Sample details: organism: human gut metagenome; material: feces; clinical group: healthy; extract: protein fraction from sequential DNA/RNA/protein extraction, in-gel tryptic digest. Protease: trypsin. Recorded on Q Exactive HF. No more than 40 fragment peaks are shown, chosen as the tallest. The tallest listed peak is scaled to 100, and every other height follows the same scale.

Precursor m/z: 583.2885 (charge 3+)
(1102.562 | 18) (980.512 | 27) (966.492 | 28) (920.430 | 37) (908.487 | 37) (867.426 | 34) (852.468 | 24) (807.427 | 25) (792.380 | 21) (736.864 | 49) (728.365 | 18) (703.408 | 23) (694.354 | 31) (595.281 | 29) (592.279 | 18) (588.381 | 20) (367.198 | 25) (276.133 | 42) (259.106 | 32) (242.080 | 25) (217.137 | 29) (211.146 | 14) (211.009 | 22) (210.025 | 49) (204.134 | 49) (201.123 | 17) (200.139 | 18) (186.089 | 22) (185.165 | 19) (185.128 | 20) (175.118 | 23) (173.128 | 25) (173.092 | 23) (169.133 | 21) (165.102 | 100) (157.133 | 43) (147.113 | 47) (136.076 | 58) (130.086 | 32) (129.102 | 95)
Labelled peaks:
y1: 147.113
y2: 204.134
y3: 367.198
y5: 595.281
y6: 694.354
y7: 807.427
y8: 908.487
y10: 1102.562
y15++: 736.864
b2: 276.133
y1-H2O: 129.102
y1-NH3: 130.086
b2-NH3: 259.106
b16-H2O++: 792.380
int. GGA: 186.089
imm. Y: 136.076
First choice: FQGGANAGHTIVNNYGK
ID confidence: 99%
Not ruled out: n/a
Matched intensity: 47% | Backbone bonds with an ion: 9 of 16 | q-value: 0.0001 | Residues whose order the peaks leave open: F1-Q2, G3-A7, G8-H9